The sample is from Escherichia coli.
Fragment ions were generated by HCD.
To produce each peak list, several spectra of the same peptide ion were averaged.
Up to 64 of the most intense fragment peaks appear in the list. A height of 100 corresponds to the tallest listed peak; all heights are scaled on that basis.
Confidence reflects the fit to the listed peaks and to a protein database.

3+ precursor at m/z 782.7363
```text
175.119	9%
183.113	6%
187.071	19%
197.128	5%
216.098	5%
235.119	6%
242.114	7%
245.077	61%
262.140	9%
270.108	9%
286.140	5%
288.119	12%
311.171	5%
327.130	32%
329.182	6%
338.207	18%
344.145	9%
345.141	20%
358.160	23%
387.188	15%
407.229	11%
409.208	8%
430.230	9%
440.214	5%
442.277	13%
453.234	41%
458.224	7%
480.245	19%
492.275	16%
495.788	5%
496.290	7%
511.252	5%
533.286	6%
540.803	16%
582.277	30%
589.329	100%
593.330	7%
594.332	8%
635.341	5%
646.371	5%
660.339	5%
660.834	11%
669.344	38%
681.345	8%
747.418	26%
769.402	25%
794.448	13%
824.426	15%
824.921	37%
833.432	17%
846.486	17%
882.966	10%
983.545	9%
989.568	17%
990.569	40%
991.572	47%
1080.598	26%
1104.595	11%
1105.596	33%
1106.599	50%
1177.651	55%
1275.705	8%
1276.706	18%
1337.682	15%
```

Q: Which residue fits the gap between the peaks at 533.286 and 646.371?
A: Gap: 113.085 | Match: leucine or isoleucine (L/I) | Residue mass: 113.084

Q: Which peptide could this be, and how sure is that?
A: {"Q[Gln->pyro-Glu]LLDEVQSIC[Carbamidomethyl]PPHVTIMQVR": 0.99}

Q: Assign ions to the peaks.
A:
175.119	y1
197.128	a2
216.098	internal QS
235.119	internal PH
245.077	internal DE
311.171	internal QSI-H2O
329.182	internal QSI
338.207	b3
344.145	internal DEV
358.160	internal LDE
453.234	b4
492.275	y8 2+
533.286	y4
540.803	y9 2+
582.277	b5
589.329	y10 2+
646.371	y5
660.339	y11-H2O 2+
660.834	y11-NH3 2+
669.344	y11 2+
681.345	b6
747.418	y6
769.402	y13 2+
824.426	y14-H2O 2+
824.921	y14-NH3 2+
833.432	y14 2+
846.486	y7
882.966	y15 2+
983.545	y8
1080.598	y9
1177.651	y10
1337.682	y11

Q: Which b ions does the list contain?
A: b3, b4, b5 and b6.

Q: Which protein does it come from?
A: UTP--glucose-1-phosphate uridylyltransferase (galU, P0AEP3), residues 89 to 108.

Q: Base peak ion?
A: m/z 589.329 is labelled y10 2+, which refers to the last 10 residues (PPHVTIMQVR), charge 2+.